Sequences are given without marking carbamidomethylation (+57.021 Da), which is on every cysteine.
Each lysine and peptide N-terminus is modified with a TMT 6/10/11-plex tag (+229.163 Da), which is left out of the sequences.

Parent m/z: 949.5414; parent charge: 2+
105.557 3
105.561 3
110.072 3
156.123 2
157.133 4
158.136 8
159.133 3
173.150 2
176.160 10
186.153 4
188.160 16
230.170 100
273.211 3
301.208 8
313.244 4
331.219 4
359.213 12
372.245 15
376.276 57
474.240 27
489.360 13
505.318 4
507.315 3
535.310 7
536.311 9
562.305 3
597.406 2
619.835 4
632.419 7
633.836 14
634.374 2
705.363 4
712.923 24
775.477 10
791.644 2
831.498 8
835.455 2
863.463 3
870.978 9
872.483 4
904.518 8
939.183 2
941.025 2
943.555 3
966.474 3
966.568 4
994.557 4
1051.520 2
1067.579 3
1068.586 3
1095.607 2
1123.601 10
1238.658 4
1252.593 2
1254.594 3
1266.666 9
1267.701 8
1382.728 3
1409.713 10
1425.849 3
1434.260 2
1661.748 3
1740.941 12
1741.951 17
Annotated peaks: {"376.276": "y1 +K", "489.360": "y2 +I", "632.419": "y3 +E[Methyl]", "775.477": "y4 +E[Methyl]", "904.518": "y5 +E", "1067.579": "y6 +Y", "712.923": "y7^2 +K", "359.213": "b1 +E", "474.240": "b2 +D", "831.498": "b3 +K", "994.557": "b4 +Y", "1123.601": "b5 +E", "562.305": "b5^2", "1266.666": "b6 +E[Methyl]", "633.836": "b6^2", "1409.713": "b7 +E[Methyl]", "705.363": "b7^2", "331.219": "a1", "966.568": "a4", "1095.607": "a5", "941.025": "prec-17^2", "230.170": "tag ion"}
Rank 1: EDKYEE[Methyl]E[Methyl]IK (probable, 90%)
Molecular formula: C77[13C]12H143N14[15N]3O27
Calculated mass: 1897.0653 Da
Residues the ladder does not order: none

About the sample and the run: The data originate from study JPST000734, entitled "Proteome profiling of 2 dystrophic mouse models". The specimen is from Mus musculus. Proteins were subjected to digestion with trypsin. Instrument: Q Exactive, HCD.